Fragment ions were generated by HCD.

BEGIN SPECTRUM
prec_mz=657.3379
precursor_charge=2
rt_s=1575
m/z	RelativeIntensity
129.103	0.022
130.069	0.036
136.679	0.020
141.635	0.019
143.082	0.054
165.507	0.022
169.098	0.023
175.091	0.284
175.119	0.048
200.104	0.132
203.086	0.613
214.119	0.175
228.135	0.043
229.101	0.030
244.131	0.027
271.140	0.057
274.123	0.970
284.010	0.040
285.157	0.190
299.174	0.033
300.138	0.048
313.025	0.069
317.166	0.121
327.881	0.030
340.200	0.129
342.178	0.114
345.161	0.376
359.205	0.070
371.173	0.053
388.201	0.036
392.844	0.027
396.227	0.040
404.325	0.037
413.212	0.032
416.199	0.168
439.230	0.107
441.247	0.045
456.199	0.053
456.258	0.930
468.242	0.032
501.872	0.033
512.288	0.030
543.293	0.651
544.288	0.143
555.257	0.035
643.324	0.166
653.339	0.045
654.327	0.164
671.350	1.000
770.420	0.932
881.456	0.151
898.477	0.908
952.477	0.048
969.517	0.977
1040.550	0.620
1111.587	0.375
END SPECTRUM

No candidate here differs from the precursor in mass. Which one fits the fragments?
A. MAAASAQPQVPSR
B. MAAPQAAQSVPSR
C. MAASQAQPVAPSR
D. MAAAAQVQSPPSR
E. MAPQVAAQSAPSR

D. Ion matches (b and y): 8 for A, 7 for B, 6 for C, 15 for D and 5 for E.

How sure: near certain, 99%
Fragment matches:
143.08,int(AA)
175.09,a2
175.12,y1
200.10,int(AQ)
203.09,b2
214.12,int(AAA)
228.14,int(QV)
271.14,int(AAQ)
274.12,b3
285.16,int(AAAA)
299.17,int(AQV)
317.17,a4
342.18,y3-NH3
345.16,b4
359.21,y3
388.20,a5
416.20,b5
439.23,y4-NH3
456.26,y4
543.29,y5
643.32,b7
653.34,y6-H2O
654.33,y6-NH3
671.35,y6
770.42,y7
881.46,y8-NH3
898.48,y8
969.52,y9
1040.55,y10
1111.59,y11